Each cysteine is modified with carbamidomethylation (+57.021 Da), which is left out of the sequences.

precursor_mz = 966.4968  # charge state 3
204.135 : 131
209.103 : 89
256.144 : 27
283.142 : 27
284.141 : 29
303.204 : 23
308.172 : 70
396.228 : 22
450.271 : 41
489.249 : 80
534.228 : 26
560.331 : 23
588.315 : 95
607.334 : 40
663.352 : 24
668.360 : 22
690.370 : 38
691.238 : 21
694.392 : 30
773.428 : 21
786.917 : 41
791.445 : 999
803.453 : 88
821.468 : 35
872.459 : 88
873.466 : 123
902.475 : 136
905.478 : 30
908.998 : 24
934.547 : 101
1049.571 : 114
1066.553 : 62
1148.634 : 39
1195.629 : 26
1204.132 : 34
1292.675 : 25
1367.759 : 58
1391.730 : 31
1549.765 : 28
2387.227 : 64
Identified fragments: y2 +GK (204.14), y3 +V (303.20), y4 +F (450.27), y6 +PF (694.39), y7 +P (791.45), y7^2 (396.23), y9 +FQ (1066.55), b2 +AH (209.10), b3 +V (308.17), b5 +WL (607.33), b7 +TL (821.47), b8 +L (934.55), b9 +D (1049.57), b10 +V (1148.63), y8-NH3 (902.48), y21-NH3 (2387.23), b6-H2O (690.37), b7-H2O (803.45), int(PW-CO) (256.14), int(PW) (284.14), int(PPFF) (489.25), int(PPFFV) (588.32)
Sequence: AHVWLTLLDVNDNGPWFQPPFFVGK
ID confidence: 99%
Mods: none | Elemental formula: C141H197N33O34 | Theoretical neutral mass: 2896.4701 Da | Explained intensity: 78% | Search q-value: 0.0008 | Order taken from the database: A1-H2, W4-L5, T6-L7, N11-W16, F17-Q18, P20-F21, G24-K25

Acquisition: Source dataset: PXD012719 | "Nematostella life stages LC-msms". The sample comes from Nematostella vectensis. The digesting enzyme was trypsin. Acquisition was done on Q Exactive. Fragment m/z values are singly charged equivalents where a charge could be assigned, and as recorded otherwise.